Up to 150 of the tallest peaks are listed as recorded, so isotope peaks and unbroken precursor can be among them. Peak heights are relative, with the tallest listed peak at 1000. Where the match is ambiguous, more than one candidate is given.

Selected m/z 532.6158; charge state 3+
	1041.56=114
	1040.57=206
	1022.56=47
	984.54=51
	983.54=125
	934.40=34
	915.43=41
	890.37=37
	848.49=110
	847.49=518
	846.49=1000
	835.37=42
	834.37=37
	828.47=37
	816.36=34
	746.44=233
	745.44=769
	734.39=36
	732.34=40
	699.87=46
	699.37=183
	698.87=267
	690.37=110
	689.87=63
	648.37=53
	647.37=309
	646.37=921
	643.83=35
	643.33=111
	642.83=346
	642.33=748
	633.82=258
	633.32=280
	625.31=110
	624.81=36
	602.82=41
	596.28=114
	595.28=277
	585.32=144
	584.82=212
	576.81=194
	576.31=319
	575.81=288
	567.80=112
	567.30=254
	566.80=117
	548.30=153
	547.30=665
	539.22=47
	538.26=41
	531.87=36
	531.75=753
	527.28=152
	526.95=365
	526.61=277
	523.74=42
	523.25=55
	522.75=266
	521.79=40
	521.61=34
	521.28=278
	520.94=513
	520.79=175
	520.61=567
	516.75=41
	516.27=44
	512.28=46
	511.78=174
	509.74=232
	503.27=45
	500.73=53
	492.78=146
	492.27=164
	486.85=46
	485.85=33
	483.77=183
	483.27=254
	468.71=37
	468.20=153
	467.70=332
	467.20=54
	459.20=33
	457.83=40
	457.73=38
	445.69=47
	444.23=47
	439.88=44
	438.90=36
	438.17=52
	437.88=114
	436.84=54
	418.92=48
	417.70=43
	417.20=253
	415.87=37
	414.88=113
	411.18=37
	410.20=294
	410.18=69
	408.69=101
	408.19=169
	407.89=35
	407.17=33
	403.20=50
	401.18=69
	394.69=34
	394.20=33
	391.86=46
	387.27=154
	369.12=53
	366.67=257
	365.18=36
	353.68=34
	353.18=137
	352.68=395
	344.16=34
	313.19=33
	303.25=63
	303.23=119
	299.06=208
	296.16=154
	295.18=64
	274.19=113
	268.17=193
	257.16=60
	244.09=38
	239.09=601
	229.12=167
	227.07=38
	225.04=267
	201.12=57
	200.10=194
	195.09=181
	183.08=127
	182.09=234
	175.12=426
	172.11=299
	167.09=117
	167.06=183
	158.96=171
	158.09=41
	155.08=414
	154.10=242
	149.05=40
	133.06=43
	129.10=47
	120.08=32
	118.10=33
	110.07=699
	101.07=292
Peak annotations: 101.07: a1, 110.07: imm. H, 158.09: y1-NH3, 167.09: internal GH-CO, 172.11: a2, 175.12: y1, 182.09: b2-H2O, 183.08: b2-NH3, 195.09: internal GH, 200.10: b2, 201.12: internal TV, 229.12: internal ID, 244.09: internal DQ, 257.16: y2-NH3, 274.19: y2, 295.18: b3-H2O, 296.16: b3-NH3, 313.19: b3, 366.67: b7-H2O++, 387.27: y3, 410.20: b4-H2O, 417.20: b8-H2O++, 417.70: b8-H2O++ iso1, 438.17: internal DQGH, 483.27: y8-H2O++, 483.77: y8-H2O++ iso1, 492.27: y8++, 492.78: y8++ iso1, 511.78: y9-H2O++, 512.28: y9-H2O++ iso1, 516.27: b10-H2O++, 520.79: y9++, 526.61: p-H2O+++, 526.95: p-H2O+++ iso1, 527.28: p-H2O+++ iso2, 538.26: b5-H2O, 547.30: y4, 548.30: y4 iso1, 575.81: y10-H2O++, 576.31: y10-NH3++, 576.81: y10-NH3++ iso1, 584.82: y10++, 585.32: y10++ iso1, 595.28: b6-H2O, 596.28: b6-H2O iso1, 633.32: y11-H2O++, 633.82: y11-H2O++ iso1, 642.33: y11++, 642.83: y11++ iso1, 643.33: y11++ iso2, 643.83: y11++ iso3, 646.37: y5, 647.37: y5 iso1, 648.37: y5 iso2, 689.87: y12-H2O++, 698.87: y12++, 699.37: y12++ iso1, 699.87: y12++ iso2, 732.34: b7-H2O, 734.39: y13++, 745.44: y6, 746.44: y6 iso1, 828.47: y7-H2O, 834.37: b8-NH3, 846.49: y7, 847.49: y7 iso1, 848.49: y7 iso2, 983.54: y8, 984.54: y8 iso1, 1022.56: y9-H2O, 1040.57: y9, 1041.56: y9 iso1
Proposed sequence: QAIDQGHTVVC(+57.02)LVR
Confidence: secure
Modified residues: carbamidomethylation on C11
Calculated monoisotopic mass: 1594.8250 Da
Mass error: +0.4 ppm
Explained intensity: 63%
Bond coverage: 13 of 13
Protein's organism: Synechocystis sp.
Neutral mass: 1594.826 Da
Residues the ladder does not order: none

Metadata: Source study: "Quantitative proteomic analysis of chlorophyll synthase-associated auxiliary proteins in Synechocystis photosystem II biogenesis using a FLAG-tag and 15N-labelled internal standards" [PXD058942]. organism=Synechocystis sp. PCC 6803. The study examines how chlorophyll synthase (ChlG) associates with Ycf39 and the high-light-inducible proteins HliC and HliD during photosystem II biogenesis in Synechocystis. FLAG-tagged ChlG complexes were pulled down from thylakoid membranes and quantified by mass spectrometry against 15N-labelled artificial protein standards. The deposited runs are two replicate pulldowns from the HliC knock-out strain after a shift to high light. Conditions of this sample: strain: FLAG-ChlG/ΔchlG/ΔhliC; genotype: FLAG-tagged ChlG, chlG deletion, hliC knockout; material: thylakoid membranes; treatment: high light (300 µmol photons m-2 s-1); time: 2 h high light; medium: BG11; extract: anti-FLAG pulldown of FLAG-ChlG complexes. The digesting enzyme was trypsin. The mass spectrometer was Q Exactive HF.